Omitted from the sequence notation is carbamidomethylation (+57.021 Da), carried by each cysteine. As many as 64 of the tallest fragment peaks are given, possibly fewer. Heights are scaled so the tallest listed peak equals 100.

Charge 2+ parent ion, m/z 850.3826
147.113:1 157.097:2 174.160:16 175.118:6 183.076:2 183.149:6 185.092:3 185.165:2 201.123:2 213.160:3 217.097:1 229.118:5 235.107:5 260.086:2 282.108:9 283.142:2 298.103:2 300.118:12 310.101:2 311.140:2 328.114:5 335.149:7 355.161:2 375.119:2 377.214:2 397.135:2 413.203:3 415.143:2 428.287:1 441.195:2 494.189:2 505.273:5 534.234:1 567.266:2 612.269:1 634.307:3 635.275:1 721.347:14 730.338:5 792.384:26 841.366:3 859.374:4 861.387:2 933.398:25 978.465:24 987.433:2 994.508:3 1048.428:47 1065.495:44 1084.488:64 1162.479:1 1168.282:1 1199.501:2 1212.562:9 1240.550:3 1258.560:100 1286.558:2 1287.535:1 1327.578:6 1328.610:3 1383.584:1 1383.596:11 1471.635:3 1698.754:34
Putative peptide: LDSGN(+0.98)FSWASEQTTR (almost certain, 99%)
PTMs: deamidation on N5; Molecular formula: C72H106N20O28; Precursor error: +1.2 ppm; Matched intensity: 35%; Bonds covered: 10 of 14; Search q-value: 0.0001; From protein: Small ribosomal subunit protein eS8 (rps-8, P48156); Position in protein: 60-74; Species: Caenorhabditis elegans; Observed mass: 1698.751 Da; Order taken from the database: L1-D2, S3-G4, S10-E11
Marked peaks:
175.12,y1
201.12,a2
229.12,b2
260.09,internal DSG
355.16,b4-H2O
377.21,y3
505.27,y4
721.35,y6
792.38,y7
978.47,y8
1048.43,b10-H2O
1065.50,y9
1212.56,y10
1327.58,y11
1471.64,y13

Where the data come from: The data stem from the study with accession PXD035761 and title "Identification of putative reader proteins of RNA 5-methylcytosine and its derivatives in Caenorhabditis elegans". The specimen is from Caenorhabditis elegans. Sample details: material: whole worm lysate, RNA bait pulldown; time: gravid adult; medium: NGM plates with E. coli HB101. Cleavage enzyme: trypsin. Mass spectrometer: Q Exactive. Charge deconvolution was applied to those fragments whose charge was readable.